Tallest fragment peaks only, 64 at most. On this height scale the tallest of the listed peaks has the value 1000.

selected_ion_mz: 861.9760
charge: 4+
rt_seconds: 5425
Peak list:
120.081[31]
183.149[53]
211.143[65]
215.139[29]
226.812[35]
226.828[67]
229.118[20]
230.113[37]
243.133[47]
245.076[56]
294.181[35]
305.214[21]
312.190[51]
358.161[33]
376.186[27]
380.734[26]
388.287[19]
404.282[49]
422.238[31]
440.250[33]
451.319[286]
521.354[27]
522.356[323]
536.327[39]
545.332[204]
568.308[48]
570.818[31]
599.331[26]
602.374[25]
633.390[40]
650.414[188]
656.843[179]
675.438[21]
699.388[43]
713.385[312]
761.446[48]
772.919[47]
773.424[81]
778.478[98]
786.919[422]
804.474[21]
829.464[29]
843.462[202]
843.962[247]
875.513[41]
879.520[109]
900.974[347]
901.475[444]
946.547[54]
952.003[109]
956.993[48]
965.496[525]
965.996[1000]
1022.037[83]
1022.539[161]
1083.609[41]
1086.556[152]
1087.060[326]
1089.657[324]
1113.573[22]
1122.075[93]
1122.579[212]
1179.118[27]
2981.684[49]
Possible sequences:
1. (tmtpro)-VGLTEAAHGGDLFLDEIEALPLTQQAK(tmtpro)	99%
Chemical formula: C142[13C]14H252N34[15N]4O48
Monoisotopic mass: 3443.8797 Da
Precursor error: -1.4 ppm
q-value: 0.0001
Species: Bdellovibrio bacteriovorus
Measured neutral mass: 3443.875 Da
Order taken from the database: G2-T4, P21-L22
Matched peaks: 120.08 immonium F, 183.15 int(LP-CO), 211.14 int(LP), 215.14 int(LT), 229.12 int(DL), 230.11 int(TQ), 243.13 int(EI), 245.08 int(DE), 294.18 int(PLT-H2O), 305.21 intact tag, 312.19 int(PLT), 358.16 int(LDE), 376.19 int(DLF), 404.28 b1, 440.25 int(PLTQ), 451.32 y1, 522.36 y2, 536.33 y7-H2O++, 545.33 y7++, 568.31 int(PLTQQ), 570.82 b9++, 599.33 b10++, 633.39 y3-NH3, 650.41 y3, 656.84 b11++, 675.44 b4, 713.39 b12++, 761.45 y4-NH3, 778.48 y4, 786.92 b13++, 804.47 b5, 843.46 b14++, 843.96 b14++ isotope, 875.51 b6, 879.52 y5, 900.97 b15++, 901.48 b15++ isotope, 946.55 b7, 965.50 b16++, 966.00 b16++ isotope, 1022.04 b17++, 1022.54 b17++ isotope, 1083.61 b8, 1086.56 b18++, 1087.06 b18++ isotope, 1089.66 y7, 1122.08 b19++, 1122.58 b19++ isotope

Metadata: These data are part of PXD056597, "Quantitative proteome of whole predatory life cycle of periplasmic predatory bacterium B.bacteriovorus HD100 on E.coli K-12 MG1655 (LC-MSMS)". Sample from Bdellovibrio bacteriovorus HD100. Sample conditions: strain: HD100 and K-12 MG1655; material: cell pellet; genotype: wild type; medium: Ca/HEPES buffer. Digest: trypsin. Note that the instrument was Orbitrap Fusion Lumos.